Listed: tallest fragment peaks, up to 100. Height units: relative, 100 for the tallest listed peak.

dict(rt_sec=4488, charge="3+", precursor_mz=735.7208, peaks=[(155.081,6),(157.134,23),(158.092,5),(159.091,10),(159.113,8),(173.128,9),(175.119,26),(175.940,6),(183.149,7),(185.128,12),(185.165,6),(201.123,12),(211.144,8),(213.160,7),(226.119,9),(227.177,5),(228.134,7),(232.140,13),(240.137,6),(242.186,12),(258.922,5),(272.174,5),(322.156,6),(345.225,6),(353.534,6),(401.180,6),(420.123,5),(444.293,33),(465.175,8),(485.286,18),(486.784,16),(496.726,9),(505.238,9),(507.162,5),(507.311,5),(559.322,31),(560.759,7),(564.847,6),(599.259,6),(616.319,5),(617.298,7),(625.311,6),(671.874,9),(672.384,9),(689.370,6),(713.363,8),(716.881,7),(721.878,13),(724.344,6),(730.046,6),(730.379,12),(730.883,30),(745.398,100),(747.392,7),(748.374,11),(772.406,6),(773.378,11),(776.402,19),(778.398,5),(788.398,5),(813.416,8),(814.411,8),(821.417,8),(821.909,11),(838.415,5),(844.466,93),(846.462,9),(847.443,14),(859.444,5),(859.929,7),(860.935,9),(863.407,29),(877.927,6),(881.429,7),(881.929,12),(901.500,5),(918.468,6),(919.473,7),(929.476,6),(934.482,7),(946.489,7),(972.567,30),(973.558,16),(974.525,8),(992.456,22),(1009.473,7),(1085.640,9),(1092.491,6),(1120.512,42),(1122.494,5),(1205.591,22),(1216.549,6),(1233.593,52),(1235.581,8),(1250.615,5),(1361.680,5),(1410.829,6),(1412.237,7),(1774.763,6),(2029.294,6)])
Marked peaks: 175.119 y1+, 232.140 y2+, 345.225 y3+, 444.293 y4+, 559.322 y5+, 745.398 y6+, 844.466 y7+, 972.567 y8+, 486.784 y8++, 1085.640 y9+, 671.874 y11++, 859.444 y14++, 185.128 b2+, 748.374 b6+, 863.407 b7+, 992.456 b8+, 496.726 b8++, 1120.512 b9+, 560.759 b9++, 1233.593 b10+, 617.298 b10++, 1361.680 b11+, 730.883 b12++, 881.429 b14++, 158.092 y1-NH3+, 730.379 b6-H2O+, 1216.549 b10-NH3+, 721.878 b12-H2O++, 157.134 a2+, 1205.591 a10+, 730.046 precursor-NH3+++, 185.165 int VI-CO, 213.160 int VI, 242.186 int LK, 401.180 int VWD, 159.091 Imm-W, 881.929 b14++ 13C
Candidate: AIFRMEDEQLKVWDVIGR
Confidence in the match: firm
Molecular formula: C99H157N27O28S
Calculated monoisotopic mass: 2204.1412 Da
Backbone bonds with an ion: 14 of 17
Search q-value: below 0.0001
Source protein: Copper chaperone for superoxide dismutase (CCS, O14618)
Location: 179-196
Organism: Homo sapiens
Precursor neutral mass: 2204.141 Da
Residues whose order the peaks leave open: A1-I2, F3-R4, M5-E6

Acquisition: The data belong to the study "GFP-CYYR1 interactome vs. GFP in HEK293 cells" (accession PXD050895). Sample from Homo sapiens. Sample details: strain: HEK293; material: cell lysate; extract: GFP-Trap affinity pull-down. The protease used was trypsin. These are HCD spectra acquired on Q Exactive HF-X.